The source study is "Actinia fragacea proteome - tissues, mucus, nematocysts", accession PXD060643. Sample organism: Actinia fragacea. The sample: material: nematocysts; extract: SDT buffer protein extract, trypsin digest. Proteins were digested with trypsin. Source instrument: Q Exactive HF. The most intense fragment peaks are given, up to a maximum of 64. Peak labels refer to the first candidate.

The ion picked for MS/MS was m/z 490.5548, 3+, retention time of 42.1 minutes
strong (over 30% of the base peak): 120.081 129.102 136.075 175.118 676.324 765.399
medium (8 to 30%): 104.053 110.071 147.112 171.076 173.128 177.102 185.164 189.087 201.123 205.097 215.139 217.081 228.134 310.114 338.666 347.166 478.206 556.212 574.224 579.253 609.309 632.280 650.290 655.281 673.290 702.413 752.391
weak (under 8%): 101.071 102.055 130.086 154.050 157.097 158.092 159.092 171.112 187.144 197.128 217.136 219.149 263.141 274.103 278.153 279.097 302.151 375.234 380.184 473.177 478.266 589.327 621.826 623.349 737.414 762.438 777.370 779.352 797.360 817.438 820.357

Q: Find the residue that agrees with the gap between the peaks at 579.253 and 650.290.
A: Peak-to-peak difference 71.037; matches alanine (A), residue mass 71.037.

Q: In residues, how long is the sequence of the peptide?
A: 13 residues.

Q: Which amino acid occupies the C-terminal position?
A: That is arginine (R).

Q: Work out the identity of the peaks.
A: [(175.12, "y1"), (347.17, "y3"), (478.21, "y4"), (579.25, "y5"), (650.29, "y6"), (797.36, "y7"), (310.11, "b3"), (473.18, "b4"), (574.22, "b5"), (673.29, "b6"), (820.36, "b7"), (158.09, "y1-NH3"), (632.28, "y6-H2O"), (779.35, "y7-H2O"), (556.21, "b5-H2O"), (655.28, "b6-H2O"), (173.13, "int. TV-CO"), (201.12, "int. TV"), (104.05, "immonium M"), (110.07, "immonium H"), (120.08, "immonium F"), (136.08, "immonium Y")]

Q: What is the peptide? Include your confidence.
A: DGHYTVFATMGDR [very strong, 99%]

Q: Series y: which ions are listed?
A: y1, y3, y4, y5, y6 and y7.